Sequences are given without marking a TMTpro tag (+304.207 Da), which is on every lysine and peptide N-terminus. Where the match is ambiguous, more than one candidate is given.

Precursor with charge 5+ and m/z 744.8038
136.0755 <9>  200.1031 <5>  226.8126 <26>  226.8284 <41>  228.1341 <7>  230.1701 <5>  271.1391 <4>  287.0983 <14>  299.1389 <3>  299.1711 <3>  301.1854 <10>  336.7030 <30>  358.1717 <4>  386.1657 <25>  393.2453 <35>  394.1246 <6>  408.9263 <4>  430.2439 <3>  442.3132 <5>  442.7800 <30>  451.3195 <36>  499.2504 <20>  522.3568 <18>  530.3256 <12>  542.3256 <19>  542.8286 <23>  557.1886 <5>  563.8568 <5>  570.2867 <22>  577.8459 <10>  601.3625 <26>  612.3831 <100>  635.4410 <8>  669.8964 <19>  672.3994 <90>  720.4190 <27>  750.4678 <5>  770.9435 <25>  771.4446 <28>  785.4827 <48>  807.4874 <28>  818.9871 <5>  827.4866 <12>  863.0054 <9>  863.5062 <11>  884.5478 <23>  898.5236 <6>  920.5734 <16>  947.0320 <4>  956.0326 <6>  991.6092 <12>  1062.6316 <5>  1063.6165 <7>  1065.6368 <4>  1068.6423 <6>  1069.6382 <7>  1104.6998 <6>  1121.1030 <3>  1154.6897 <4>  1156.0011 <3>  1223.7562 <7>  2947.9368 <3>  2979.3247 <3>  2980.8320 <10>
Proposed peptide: GPAAALVQAAYYDDVDAALTTDPNEKK
Estimated confidence: high
Modified residues: only the fixed ones | Elemental formula: C147[13C]21H266N34[15N]6O53 | Monoisotopic mass: 3718.9876 Da | Protein match: PLD phosphodiesterase domain-containing protein (Bd3603, Q6MHE6) | Protein positions: 405-431 | Protein's organism: Bdellovibrio bacteriovorus | Neutral mass: 3718.983 Da | Residues the ladder does not order: G1-A3, Q8-A10, Y11-V15, N24-E25
Explained peaks: y5++ at 612.38, b5 at 672.40, b6 at 785.48, y1 at 451.32, y8++ isotope at 771.44, y7++ at 720.42, b4 at 601.36, y8++ at 770.94, b7 at 884.55, y6++ at 669.90, b3 at 530.33, y9++ at 827.49, y10++ isotope at 863.51, immonium Y at 136.08, y10++ at 863.01, VQ internal at 228.13, y5 at 1223.76, y12++ at 956.03, YDD internal at 394.12, y11++ at 898.52, YYDD internal at 557.19, y2++ at 442.31, QA internal at 200.10, y4++ at 563.86, QAA internal at 271.14, y12-H2O++ at 947.03, b10 at 1154.69, b9-H2O at 1065.64, VQA internal at 299.17

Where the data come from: Species sampled: Bdellovibrio bacteriovorus HD100. Experimental condition: strain: HD100 and K-12 MG1655; material: cell pellet; genotype: wild type; medium: Ca/HEPES buffer. Cleavage enzyme: trypsin. What were the spectra measured on? Orbitrap Fusion Lumos.